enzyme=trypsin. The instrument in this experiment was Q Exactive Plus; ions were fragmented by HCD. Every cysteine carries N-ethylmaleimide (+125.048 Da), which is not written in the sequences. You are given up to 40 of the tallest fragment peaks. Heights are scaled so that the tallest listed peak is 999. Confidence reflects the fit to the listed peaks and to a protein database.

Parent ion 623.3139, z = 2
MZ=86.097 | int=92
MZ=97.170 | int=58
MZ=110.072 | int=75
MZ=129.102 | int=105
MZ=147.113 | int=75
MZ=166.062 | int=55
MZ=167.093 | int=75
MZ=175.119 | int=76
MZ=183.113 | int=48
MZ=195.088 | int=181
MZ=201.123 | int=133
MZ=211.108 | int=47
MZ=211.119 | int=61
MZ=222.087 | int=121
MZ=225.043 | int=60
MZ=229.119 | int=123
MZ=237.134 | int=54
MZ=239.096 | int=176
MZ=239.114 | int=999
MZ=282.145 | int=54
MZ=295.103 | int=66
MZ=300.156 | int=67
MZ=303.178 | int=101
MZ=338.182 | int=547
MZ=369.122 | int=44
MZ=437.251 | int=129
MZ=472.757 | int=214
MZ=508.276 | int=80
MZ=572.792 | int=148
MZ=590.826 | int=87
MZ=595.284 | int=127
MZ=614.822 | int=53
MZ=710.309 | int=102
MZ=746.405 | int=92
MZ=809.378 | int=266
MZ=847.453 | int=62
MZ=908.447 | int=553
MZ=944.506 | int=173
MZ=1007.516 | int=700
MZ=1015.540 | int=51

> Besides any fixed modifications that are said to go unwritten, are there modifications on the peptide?
No.

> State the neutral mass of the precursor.
1244.613 Da, i.e. (m/z − 1.00728) × 2.

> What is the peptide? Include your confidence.
  THVVVDYEQR, 0.99

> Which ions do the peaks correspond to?
110.072  imm H
175.119  y1
211.119  a2
237.134  int. HV
239.114  b2
303.178  y2
338.182  b3
437.251  b4
572.792  y9^2
595.284  y4
710.309  y5
809.378  y6
908.447  y7
1007.516  y8